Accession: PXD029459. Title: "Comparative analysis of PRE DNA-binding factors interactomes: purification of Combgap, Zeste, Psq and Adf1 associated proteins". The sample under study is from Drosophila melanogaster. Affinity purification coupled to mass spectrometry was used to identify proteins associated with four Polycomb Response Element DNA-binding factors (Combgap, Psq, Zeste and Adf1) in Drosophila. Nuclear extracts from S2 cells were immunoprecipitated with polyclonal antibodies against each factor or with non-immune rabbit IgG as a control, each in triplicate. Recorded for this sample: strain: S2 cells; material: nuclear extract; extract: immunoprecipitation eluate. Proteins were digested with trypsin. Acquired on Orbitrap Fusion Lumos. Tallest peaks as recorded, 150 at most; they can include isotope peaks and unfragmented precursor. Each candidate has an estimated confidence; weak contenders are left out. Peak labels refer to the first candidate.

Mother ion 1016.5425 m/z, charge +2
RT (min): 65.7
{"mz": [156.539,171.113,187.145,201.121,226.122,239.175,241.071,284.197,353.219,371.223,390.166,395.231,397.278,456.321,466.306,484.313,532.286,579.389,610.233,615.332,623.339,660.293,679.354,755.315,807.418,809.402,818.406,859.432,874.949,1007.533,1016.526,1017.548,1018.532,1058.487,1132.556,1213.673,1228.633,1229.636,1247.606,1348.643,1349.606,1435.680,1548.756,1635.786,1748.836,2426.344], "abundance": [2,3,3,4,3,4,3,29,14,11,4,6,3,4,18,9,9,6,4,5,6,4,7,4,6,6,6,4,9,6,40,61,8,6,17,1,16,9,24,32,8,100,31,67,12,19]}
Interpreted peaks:
- y3, 395.231
- y4, 532.286
- y5, 679.354
- y6, 807.418
- y9, 1132.556
- y10, 1247.606
- y11, 1348.643
- y12, 1435.680
- y13, 1548.756
- y14, 1635.786
- y14(2+), 818.406
- y15(2+), 874.949
- b2, 171.113
- b3, 284.197
- b4, 397.278
- b5, 484.313
- y14-H2O(2+), 809.402
- b5-H2O, 466.306
- b6-H2O, 579.389
- a5, 456.321
- precursor-H2O(2+), 1007.533
- internal-IS, 201.121
Top hit: GLIISLSTDDPLQFHFTK
ID confidence: almost certain
Molecular formula: C94H146N22O28
Theoretical neutral mass: 2031.0677 Da
Precursor mass error: +1.4 ppm
Cleavages seen: 12 of 17
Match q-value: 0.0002
Observed mass: 2031.070 Da